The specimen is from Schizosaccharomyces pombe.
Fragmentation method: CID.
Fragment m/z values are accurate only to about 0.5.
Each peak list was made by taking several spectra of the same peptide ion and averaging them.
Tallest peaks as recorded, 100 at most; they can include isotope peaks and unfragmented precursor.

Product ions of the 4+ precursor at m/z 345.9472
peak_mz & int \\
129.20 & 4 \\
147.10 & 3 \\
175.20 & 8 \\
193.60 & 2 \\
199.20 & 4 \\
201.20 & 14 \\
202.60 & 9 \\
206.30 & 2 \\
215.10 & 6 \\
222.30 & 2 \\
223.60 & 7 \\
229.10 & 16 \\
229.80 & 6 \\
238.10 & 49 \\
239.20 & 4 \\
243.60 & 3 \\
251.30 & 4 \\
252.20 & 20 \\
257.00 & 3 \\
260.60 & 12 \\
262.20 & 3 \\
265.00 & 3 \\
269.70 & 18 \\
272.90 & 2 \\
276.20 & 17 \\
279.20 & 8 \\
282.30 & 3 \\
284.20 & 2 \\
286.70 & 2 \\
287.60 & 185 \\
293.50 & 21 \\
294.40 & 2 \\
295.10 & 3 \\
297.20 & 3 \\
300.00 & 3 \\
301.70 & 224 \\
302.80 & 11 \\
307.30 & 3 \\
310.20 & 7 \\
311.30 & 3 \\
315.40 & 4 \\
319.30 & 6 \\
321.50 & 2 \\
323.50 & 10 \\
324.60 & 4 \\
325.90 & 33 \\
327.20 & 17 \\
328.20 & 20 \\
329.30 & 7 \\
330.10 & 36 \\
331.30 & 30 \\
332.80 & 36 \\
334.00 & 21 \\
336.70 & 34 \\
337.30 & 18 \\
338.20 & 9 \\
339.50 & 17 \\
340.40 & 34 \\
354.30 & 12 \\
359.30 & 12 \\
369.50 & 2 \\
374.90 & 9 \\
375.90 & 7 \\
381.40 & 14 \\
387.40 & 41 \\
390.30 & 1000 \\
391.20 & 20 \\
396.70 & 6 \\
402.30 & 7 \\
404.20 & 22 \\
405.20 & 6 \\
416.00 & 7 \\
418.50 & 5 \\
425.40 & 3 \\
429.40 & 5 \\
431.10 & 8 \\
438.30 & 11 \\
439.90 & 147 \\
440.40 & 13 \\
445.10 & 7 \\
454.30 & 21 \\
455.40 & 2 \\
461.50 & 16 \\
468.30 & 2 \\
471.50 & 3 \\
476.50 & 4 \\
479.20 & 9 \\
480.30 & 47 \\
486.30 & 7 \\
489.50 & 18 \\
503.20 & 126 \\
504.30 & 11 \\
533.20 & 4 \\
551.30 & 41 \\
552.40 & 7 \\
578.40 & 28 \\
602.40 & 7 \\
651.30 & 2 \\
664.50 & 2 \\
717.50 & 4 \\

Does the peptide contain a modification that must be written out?
Yep: oxidation on M3.

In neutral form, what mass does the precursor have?
Result 1379.760 Da; calc: (m/z − 1.00728) × 4.

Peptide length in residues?
The peptide has 12 residues.

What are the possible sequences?
KQM[Oxidation]VVDILHPGK (99%)

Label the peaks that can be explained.
252.20 is b4++, 287.60 is y8-H2O+++, 301.70 is b5++, 332.80 is y6++, 390.30 is y7++, 404.20 is b3, 405.20 is b3 M+1, 439.90 is y8++, 480.30 is y9-H2O++, 503.20 is b4, 504.30 is b4 M+1, 551.30 is y5, 552.40 is y5 M+1

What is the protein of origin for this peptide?
Small ribosomal subunit protein eS24A (rps2401, O13784), residues 21 to 32 (not unique: other genes encoding it, 1).

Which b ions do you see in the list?
b3, b4 and b5.

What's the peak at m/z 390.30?
The ion y7++ accounts for m/z 390.30: the last 7 residues (DILHPGK), charge 2+.